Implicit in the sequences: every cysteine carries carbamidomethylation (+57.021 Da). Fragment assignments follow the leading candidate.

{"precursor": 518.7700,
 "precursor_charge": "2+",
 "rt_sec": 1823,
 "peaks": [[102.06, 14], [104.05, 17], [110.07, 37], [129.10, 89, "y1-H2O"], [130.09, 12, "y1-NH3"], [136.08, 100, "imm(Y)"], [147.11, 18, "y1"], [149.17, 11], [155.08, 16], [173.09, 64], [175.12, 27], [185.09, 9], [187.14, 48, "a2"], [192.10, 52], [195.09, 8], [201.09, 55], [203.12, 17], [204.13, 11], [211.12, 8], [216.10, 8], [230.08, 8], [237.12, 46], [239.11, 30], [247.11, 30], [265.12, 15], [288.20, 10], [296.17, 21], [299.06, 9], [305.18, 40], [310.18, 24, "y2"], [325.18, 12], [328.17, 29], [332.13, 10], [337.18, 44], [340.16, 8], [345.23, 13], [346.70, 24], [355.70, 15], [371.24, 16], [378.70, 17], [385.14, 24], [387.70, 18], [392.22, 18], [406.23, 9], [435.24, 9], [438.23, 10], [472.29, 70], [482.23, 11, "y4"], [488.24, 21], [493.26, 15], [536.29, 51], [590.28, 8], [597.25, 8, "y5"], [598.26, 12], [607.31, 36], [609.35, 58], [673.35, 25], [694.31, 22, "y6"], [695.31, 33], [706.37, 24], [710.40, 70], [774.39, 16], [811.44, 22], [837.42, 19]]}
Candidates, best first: {"TIKPN[Deamidated]GDYK": "80%"}

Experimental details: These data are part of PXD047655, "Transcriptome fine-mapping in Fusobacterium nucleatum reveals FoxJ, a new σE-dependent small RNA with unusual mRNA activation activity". Source species: Fusobacterium nucleatum subsp. nucleatum ATCC 23726. Conditions of this sample: strain: ATCC 23726; material: cells; genome: NZ_CP028109.1. The enzyme used for digestion was trypsin. Acquisition: HCD on Orbitrap Fusion.